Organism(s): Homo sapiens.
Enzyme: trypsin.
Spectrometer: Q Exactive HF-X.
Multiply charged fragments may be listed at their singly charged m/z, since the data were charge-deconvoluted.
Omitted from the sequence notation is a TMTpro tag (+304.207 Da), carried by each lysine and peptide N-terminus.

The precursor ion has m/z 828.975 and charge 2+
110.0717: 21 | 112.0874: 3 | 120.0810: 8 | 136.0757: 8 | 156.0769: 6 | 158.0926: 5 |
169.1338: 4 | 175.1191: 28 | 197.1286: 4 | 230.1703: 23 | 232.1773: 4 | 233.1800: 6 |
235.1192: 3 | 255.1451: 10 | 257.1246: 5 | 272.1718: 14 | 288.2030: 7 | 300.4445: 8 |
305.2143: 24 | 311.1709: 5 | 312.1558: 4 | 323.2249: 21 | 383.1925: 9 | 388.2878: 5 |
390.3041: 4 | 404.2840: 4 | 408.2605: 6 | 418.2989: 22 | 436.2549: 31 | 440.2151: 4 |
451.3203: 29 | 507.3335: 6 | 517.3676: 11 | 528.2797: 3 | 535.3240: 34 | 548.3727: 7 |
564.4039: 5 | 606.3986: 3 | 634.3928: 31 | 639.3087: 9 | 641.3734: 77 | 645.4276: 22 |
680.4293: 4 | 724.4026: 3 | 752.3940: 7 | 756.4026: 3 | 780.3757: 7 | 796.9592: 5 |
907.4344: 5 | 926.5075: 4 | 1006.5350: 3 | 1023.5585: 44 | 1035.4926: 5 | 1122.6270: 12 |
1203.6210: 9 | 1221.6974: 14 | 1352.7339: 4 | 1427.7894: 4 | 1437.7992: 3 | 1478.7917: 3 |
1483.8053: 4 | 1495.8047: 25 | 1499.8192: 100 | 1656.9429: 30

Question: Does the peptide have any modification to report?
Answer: No reportable modification.

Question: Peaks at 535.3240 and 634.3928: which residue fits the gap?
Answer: gap=99.0688; residue=valine (V); residue mass=99.0684

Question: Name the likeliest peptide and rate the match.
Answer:
* MVVPGLDGAQIPR (99%)

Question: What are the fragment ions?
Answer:
ion	m/z
y6	641.3734
y10	1023.5585
b2	535.3240
b3	634.3928
b1	436.2549
p	1656.9429
y1	175.1191
tag ion	305.2143
y12	1221.6974
y2	272.1718
y11	1122.6270
y2-17	255.1451
internal PGLD	383.1925
a1	408.2605
a2	507.3335
y1-17	158.0926
internal GAQ	257.1246
internal PGLDG	440.2151
y9	926.5075
a3	606.3986
y10-17	1006.5350
R-17 immonium	112.0874
y7	756.4026

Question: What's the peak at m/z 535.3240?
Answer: m/z 535.3240 is due to b2, that is, the first 2 residues (MV), charge 1+.

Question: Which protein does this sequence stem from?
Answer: Fatty acid synthase (FASN, P49327), residues 1159 to 1171.